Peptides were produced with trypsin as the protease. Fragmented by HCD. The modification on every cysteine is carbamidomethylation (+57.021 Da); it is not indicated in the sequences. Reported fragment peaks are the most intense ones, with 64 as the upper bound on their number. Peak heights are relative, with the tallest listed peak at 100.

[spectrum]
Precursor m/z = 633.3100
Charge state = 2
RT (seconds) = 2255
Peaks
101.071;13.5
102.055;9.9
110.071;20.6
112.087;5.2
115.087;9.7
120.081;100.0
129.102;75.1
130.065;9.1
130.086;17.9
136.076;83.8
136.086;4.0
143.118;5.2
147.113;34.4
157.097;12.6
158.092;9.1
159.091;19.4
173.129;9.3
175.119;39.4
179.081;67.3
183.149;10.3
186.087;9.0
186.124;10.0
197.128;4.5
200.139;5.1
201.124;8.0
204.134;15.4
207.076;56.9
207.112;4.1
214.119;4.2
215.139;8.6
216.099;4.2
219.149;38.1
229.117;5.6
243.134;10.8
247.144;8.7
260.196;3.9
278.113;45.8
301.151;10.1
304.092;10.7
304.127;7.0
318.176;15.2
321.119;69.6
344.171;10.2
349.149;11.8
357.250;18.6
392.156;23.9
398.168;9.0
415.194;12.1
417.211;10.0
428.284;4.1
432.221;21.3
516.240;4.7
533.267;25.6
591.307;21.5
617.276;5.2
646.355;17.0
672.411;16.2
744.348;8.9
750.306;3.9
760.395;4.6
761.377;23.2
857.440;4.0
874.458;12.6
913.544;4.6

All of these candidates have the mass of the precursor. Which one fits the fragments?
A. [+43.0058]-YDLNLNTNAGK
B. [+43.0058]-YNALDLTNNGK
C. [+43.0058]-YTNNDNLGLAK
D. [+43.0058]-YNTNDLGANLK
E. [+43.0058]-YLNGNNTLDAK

B, that is, [+43.0058]-YNALDLTNNGK. For the b and y ions, the match counts are 3 for A, 11 for B, 2 for C, 4 for D and 2 for E.

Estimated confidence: 0.99
Identified fragments: y1-H2O+ 129.102, y1-NH3+ 130.086, imm Y 136.076, y1+ 147.113, int NA-CO 158.092, a1+ 179.081, int NA 186.087, y2-H2O+ 186.124, int LT-H2O 197.128, int LD-CO 201.124, y2+ 204.134, b1+ 207.076, int LT 215.139, int TN 216.099, int LD 229.117, y3-NH3+ 301.151, b2-NH3+ 304.092, y3+ 318.176, b2+ 321.119, b3+ 392.156, y4-NH3+ 415.194, y4+ 432.221, y5-NH3+ 516.240, y5+ 533.267, y6+ 646.355, y7-NH3+ 744.348, y7+ 761.377, y8-NH3+ 857.440, y8+ 874.458